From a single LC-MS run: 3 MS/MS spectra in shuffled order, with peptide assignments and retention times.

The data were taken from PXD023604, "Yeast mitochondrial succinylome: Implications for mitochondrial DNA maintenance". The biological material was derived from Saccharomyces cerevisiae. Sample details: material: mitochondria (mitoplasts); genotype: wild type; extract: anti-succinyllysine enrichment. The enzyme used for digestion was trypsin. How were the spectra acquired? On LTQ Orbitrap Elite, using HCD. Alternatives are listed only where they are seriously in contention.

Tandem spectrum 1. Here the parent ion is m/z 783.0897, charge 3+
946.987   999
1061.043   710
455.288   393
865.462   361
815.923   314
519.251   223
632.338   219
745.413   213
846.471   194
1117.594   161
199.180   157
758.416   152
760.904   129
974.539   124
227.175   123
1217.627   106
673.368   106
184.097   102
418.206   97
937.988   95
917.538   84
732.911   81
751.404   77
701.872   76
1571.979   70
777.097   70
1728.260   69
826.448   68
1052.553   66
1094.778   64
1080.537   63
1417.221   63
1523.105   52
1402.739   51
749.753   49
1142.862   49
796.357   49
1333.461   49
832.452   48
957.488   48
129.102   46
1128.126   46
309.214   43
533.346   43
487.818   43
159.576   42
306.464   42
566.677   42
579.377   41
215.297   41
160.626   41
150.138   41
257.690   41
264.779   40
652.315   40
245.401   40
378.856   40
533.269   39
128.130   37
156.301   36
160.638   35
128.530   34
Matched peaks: 418.206 (y(4)); 519.251 (y(5) +T); 632.338 (y(6) +I); 745.413 (y(7) +L); 846.471 (y(8) +T); 974.539 (y(10) +GA); 1217.627 (y(12) +NE); 673.368 (y(13)^2+ +K); 1402.739 (y(14) +G); 701.872 (y(14)^2+); 758.416 (y(15)^2+ +I); 815.923 (y(16)^2+ +D); 865.462 (y(17)^2+ +V); 946.987 (y(18)^2+ +Y); 1061.043 (y(19)^2+ +K(succ)); 1117.594 (y(20)^2+ +L); 227.175 (b(2) +IL); 455.288 (b(3) +K(succ)); 832.452 (b(6) +YVD); 751.404 (b(13)^2+); 957.488 (y(10)-17); 937.988 (y(18)-18^2+); 199.180 (a(2)); 777.097 (prec-18^3+)
Best hit: ILK(succ)YVDIGKNEGATLITGGER (prob. 0.99)
Elution time: 116.6 minutes

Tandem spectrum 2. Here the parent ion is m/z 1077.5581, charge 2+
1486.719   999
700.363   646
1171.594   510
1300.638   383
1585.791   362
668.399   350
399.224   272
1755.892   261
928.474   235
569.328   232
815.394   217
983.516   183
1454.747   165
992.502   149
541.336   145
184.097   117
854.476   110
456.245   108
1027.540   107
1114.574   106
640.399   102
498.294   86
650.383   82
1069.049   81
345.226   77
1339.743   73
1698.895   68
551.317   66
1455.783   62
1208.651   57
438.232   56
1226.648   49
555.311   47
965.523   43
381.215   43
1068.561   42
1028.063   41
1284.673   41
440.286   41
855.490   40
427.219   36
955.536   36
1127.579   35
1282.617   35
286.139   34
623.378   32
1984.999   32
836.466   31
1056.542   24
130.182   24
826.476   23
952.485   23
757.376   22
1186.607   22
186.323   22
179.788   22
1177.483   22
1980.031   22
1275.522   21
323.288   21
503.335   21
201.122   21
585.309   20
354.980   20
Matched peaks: 345.226 (y(3) +GIR); 700.363 (y(6) +PEE); 815.394 (y(7) +D); 928.474 (y(8) +L); 1027.540 (y(9) +V); 1114.574 (y(10) +S); 1171.594 (y(11) +G); 1300.638 (y(12) +E); 1486.719 (y(13) +W); 1585.791 (y(14) +V); 1698.895 (y(15) +L); 1755.892 (y(16) +G); 992.502 (y(17)^2+ +K(succ)); 399.224 (b(3) +GIK(succ)); 456.245 (b(4) +G); 569.328 (b(5) +L); 668.399 (b(6) +V); 854.476 (b(7) +W); 983.516 (b(8) +E); 1127.579 (b(10) +GS); 1226.648 (b(11) +V); 1339.743 (b(12) +L); 1454.747 (b(13) +D); 585.309 (y(5)-18); 1282.617 (y(12)-18); 381.215 (b(3)-18); 438.232 (b(4)-18); 551.317 (b(5)-18); 650.383 (b(6)-18); 836.466 (b(7)-18); 965.523 (b(8)-18); 541.336 (a(5)); 640.399 (a(6)); 1068.561 (prec-18^2+); 1069.049 (prec-17^2+); 286.139 (internal-K(succ)G); 498.294 (internal-K(succ)GLV)
Best hit: GIK(succ)GLVWEGSVLDPEEGIR (prob. 0.99)
Elution time: 129.4 minutes

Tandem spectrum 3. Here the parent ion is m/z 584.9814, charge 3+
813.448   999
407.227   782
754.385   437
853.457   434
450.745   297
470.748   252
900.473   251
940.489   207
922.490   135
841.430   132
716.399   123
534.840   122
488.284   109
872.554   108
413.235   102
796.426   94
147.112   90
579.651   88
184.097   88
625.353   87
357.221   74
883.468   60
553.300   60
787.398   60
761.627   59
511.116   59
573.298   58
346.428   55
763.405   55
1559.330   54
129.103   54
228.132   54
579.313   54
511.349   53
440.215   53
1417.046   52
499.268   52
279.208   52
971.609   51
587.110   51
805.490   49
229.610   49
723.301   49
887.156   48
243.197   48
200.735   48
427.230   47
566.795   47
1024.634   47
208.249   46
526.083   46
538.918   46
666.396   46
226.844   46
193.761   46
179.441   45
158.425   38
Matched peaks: 147.112 (y(1) +K); 488.284 (y(4) +NIN); 716.399 (y(5) +K(succ)); 813.448 (y(6) +P); 407.227 (y(6)^2+); 900.473 (y(7) +S); 450.745 (y(7)^2+); 763.405 (y(12)^2+); 228.132 (b(3) +GGI); 625.353 (b(6) +IHF); 754.385 (b(7) +E); 853.457 (b(8) +V); 427.230 (b(8)^2+); 940.489 (b(9) +S); 470.748 (b(9)^2+); 129.103 (y(1)-18); 796.426 (y(6)-17); 883.468 (y(7)-17); 922.490 (b(9)-18); 579.313 (prec-17^3+); 440.215 (internal-PK(succ)N); 553.300 (internal-PK(succ)NI); 579.651 (prec-17^3+ M+1)
Best hit: GGIIHFEVSPK(succ)NINK (prob. 0.99)
Elution time: 106.0 minutes